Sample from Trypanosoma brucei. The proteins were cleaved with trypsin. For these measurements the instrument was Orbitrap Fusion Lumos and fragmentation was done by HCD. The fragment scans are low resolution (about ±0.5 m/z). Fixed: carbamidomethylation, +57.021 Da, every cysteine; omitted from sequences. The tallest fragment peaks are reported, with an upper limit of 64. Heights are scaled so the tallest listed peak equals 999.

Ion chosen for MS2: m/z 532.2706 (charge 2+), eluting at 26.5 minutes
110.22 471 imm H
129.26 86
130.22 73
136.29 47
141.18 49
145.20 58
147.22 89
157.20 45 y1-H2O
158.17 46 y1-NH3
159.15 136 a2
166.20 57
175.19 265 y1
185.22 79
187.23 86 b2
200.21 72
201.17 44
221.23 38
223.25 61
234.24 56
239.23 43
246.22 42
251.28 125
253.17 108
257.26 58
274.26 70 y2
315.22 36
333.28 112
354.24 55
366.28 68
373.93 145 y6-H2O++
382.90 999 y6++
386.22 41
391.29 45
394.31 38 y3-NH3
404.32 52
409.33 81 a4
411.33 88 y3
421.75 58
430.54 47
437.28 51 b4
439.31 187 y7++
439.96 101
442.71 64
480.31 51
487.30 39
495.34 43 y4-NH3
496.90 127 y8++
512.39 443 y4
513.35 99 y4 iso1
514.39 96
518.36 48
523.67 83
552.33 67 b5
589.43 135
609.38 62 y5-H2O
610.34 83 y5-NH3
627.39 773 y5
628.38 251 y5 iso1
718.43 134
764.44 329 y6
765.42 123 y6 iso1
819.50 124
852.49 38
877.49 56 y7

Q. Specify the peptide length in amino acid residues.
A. The peptide is 9 residues long.

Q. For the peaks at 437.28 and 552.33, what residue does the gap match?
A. For a gap of 115.05, the match is aspartate (D), with residue mass 115.03.

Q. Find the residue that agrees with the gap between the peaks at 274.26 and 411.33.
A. A difference of 137.07 is observed; it matches histidine (H), residue mass 137.06.

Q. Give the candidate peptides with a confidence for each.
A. ADLHDTHVR
Conf.: very high, 99%